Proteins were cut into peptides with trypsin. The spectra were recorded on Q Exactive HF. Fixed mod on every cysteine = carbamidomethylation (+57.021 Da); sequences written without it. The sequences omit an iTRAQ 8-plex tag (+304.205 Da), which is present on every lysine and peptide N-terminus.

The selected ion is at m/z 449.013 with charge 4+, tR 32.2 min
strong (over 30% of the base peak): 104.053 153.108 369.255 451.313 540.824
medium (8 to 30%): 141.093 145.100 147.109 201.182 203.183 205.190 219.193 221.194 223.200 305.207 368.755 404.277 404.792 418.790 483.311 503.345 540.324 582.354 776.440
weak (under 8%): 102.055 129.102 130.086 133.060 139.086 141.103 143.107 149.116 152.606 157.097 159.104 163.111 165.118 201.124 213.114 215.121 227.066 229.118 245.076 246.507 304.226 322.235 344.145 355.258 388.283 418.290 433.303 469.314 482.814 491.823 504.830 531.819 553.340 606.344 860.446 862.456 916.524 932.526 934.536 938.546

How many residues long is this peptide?
The peptide has 7 residues.

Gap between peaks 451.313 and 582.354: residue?
They sit 131.041 apart, and that matches methionine (M) (residue mass 131.040).

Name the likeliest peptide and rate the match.
KVEDMMK (confidence 99%)

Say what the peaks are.
ion	m/z
immonium E	102.055
immonium M	104.053
int. ED-H2O	227.066
int. VE	229.118
int. ED	245.076
whole tag	305.207
int. VED	344.145
b1(2+)	369.255
b2(2+)	418.790
y1-H2O	433.303
y1	451.313
b3(2+)	483.311
b4-H2O(2+)	531.819
b4(2+)	540.824
y2	582.354
b5(2+)	606.344

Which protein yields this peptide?
Elongation factor 2 (EEF2, A0A452EIR1), residues 252 to 258 (not unique: other genes encoding it, 1).

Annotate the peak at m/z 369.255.
m/z 369.255 represents b1(2+), namely the first residue (K), charge 2+.